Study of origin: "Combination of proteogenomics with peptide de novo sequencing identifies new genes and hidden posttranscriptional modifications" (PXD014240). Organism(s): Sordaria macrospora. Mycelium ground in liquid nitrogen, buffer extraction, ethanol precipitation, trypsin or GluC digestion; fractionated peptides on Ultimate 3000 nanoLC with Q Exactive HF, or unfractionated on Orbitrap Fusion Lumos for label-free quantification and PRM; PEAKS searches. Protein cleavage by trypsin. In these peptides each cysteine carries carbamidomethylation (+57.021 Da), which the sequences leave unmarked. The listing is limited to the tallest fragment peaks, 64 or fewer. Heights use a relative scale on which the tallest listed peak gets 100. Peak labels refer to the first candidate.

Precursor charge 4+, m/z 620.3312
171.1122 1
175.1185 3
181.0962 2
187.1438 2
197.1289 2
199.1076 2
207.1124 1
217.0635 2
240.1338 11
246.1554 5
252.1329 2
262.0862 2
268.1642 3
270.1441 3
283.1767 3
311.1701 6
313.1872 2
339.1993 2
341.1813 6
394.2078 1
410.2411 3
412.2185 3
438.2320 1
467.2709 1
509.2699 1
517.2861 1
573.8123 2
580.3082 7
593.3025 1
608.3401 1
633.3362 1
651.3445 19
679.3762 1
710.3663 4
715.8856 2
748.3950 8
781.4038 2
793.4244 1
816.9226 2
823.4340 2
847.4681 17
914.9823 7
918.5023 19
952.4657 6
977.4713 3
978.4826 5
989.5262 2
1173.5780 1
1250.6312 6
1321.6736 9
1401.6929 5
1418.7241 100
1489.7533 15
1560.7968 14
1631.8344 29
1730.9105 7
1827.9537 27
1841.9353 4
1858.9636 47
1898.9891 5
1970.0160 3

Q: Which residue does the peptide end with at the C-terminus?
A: Arginine, symbol R.

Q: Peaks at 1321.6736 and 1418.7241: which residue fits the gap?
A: Here the gap is 97.0505, a match for proline (P) with its residue mass of 97.0528.

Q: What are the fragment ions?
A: int. VA = 171.1122, y1 = 175.1185, int. PT-H2O = 181.0962, int. PV = 197.1289, int. PT = 199.1076, b3 = 240.1338, y2 = 246.1554, int. APT-H2O = 252.1329, int. APV = 268.1642, int. APT = 270.1441, a4 = 283.1767, b4 = 311.1701, int. VAAA = 313.1872, int. AAPV = 339.1993, int. AAPT = 341.1813, int. PVAAA = 410.2411, int. PAAPT = 438.2320, int. PAAAR = 467.2709, b6 = 509.2699, b7 = 580.3082, b8-H2O = 633.3362, b8 = 651.3445, b9 = 748.3950, b10 = 847.4681, b11 = 918.5023, y9 = 952.4657, y12 = 1250.6312, y13 = 1321.6736, y14-NH3 = 1401.6929, y14 = 1418.7241, y15 = 1489.7533, y16 = 1560.7968, y17 = 1631.8344, y18 = 1730.9105, y19 = 1827.9537, y20 = 1898.9891, y21 = 1970.0160

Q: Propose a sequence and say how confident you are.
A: {"APAAPTAAPVAAAPAAARPAASHNEAR": "98%"}

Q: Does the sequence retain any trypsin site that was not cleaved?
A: None.